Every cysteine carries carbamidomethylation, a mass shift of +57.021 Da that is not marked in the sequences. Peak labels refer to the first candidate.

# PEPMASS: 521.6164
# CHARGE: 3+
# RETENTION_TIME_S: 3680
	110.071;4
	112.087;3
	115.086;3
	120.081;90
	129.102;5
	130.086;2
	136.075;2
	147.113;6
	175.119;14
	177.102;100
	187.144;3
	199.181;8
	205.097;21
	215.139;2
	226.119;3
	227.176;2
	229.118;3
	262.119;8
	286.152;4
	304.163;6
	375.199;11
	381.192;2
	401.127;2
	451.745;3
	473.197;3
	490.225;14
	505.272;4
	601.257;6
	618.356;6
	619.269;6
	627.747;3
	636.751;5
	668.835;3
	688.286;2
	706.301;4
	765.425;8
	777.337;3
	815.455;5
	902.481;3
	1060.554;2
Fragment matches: Imm-H 110.071 | Imm-R-NH3 112.087 | Imm-F 120.081 | y1+ 175.119 | a2+ 199.181 | b2+ 227.176 | y8++ 451.745 | y5+ 505.272 | y6+ 618.356 | y12++ 668.835 | y7+ 765.425 | y8+ 902.481 | y10+ 1060.554
Candidates, best first:
#1 ILFESAHFLGSSVR (prob. 99%)
PTMs: none; Elemental formula: C72H111N19O20; Bond coverage: 7 of 13; Taxon: Dehalobacter restrictus; Observed mass: 1561.827 Da

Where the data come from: Material from Dehalobacter restrictus was analysed. Digestion was done with trypsin. The spectra come from Orbitrap Exploris 480, and fragmentation was by HCD.